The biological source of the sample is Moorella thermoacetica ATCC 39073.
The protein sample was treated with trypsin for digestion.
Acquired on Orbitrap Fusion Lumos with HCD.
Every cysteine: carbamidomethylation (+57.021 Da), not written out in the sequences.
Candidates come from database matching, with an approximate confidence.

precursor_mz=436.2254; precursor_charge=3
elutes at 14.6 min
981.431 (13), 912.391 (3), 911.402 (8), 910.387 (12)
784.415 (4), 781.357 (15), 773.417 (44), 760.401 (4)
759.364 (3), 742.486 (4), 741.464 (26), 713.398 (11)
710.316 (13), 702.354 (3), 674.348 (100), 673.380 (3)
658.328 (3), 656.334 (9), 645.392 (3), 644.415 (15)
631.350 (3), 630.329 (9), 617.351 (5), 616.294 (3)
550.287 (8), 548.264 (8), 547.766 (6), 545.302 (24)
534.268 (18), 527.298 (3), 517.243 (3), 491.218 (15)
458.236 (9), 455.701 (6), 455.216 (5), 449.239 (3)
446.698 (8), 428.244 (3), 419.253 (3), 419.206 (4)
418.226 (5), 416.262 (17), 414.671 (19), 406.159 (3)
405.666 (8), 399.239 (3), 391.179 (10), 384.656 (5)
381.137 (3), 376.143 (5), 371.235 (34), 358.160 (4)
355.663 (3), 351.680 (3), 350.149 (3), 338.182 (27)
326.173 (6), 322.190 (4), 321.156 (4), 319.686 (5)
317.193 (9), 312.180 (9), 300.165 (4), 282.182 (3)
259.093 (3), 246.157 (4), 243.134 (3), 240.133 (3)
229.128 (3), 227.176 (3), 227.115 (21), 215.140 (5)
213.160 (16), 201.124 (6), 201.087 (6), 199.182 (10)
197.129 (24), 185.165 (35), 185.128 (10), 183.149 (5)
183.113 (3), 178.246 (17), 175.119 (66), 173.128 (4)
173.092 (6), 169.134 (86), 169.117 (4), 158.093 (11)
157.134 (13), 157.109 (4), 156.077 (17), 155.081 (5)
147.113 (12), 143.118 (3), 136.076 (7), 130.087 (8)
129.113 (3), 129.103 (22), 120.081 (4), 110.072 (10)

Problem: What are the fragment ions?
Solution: y1 = 175.119 | y2 = 312.180 | y3 = 449.239 | y4 = 550.287 | y5 = 710.316 | y5++ = 355.663 | y6 = 781.357 | y6++ = 391.179 | y7 = 910.387 | y7++ = 455.701 | y8 = 981.431 | y8++ = 491.218 | y9++ = 547.766 | b2 = 213.160 | y1-H2O = 157.109 | y1-NH3 = 158.093 | y7-H2O++ = 446.698 | a2 = 185.165 | H immonium = 110.072 | R immonium = 129.113

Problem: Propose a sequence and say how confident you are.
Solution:
1. VLIAEACTHHR (90%)

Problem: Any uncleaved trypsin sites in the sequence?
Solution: No site was missed.

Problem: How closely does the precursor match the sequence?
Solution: The calculated m/z equals 436.2277; accordingly, the error equals -5.2 ppm.